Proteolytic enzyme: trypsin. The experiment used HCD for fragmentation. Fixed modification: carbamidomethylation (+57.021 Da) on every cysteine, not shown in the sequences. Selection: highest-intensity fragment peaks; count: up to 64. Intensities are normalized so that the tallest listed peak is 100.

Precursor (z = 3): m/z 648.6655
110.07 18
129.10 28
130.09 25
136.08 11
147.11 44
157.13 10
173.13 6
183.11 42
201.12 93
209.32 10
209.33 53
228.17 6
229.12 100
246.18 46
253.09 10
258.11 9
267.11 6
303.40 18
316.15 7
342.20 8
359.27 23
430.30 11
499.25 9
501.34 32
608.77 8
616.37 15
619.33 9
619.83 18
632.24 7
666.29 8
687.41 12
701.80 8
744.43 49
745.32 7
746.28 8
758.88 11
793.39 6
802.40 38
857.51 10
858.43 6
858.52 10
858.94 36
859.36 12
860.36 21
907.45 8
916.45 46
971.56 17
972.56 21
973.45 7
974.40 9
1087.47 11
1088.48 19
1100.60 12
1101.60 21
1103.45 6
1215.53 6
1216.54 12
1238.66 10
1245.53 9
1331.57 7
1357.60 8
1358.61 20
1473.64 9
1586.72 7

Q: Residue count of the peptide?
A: Its length is 18 residues.

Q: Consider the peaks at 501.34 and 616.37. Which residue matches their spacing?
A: Observed 115.03, residue mass 115.03, matched to aspartate (D).

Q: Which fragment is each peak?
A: 110.07: imm. H | 129.10: y1-H2O | 130.09: y1-NH3 | 136.08: imm. Y | 147.11: y1 | 201.12: a2 | 228.17: y2-H2O | 229.12: b2 | 246.18: y2 | 253.09: internal DH | 258.11: internal ADA | 267.11: internal HE | 316.15: internal DLS | 342.20: b3 | 359.27: y3 | 430.30: y4 | 501.34: y5 | 616.37: y6 | 619.33: y12++ | 687.41: y7 | 744.43: y8 | 793.39: y15-NH3++ | 857.51: y9 | 858.43: y16++ | 858.52: y9 M+1 | 971.56: y10 | 1087.47: b9 | 1100.60: y11

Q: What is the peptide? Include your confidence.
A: IDLSYDHENLGADAALVK - confident

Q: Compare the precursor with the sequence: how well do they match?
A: Calculation gives m/z 648.6618, hence an error of +5.7 ppm.